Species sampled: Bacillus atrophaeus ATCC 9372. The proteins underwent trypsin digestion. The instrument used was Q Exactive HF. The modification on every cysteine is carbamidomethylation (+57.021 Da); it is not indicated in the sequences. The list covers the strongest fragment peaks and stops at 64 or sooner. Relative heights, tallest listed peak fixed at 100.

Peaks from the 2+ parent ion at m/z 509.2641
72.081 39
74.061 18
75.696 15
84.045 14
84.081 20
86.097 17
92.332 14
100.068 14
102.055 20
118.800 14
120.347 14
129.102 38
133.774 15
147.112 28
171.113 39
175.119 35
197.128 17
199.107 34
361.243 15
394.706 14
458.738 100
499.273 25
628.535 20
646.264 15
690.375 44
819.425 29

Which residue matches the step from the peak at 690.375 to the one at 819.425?
The two peaks differ by 129.050; this matches glutamate (E), residue mass 129.043.

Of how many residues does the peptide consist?
It contains 10 residues.

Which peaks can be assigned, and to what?
y1 = 147.11 | y3 = 361.24 | y7 = 690.38 | y8 = 819.43 | y9++ = 458.74 | b2 = 199.11 | y1-H2O = 129.10 | a1 = 74.06 | a2 = 171.11 | imm E-H2O = 84.05 | imm K-NH3 = 84.08 | imm L/I = 86.10 | imm E = 102.06

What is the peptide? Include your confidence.
TPEGNGTLTK (confidence 0.99)

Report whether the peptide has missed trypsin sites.
No missed sites.

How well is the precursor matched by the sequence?
Compared with the calculated m/z (509.2642), the error amounts to -0.2 ppm.

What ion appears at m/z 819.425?
The peak at m/z 819.425 is assigned to y8, which represents the last 8 residues (EGNGTLTK), charge 1+.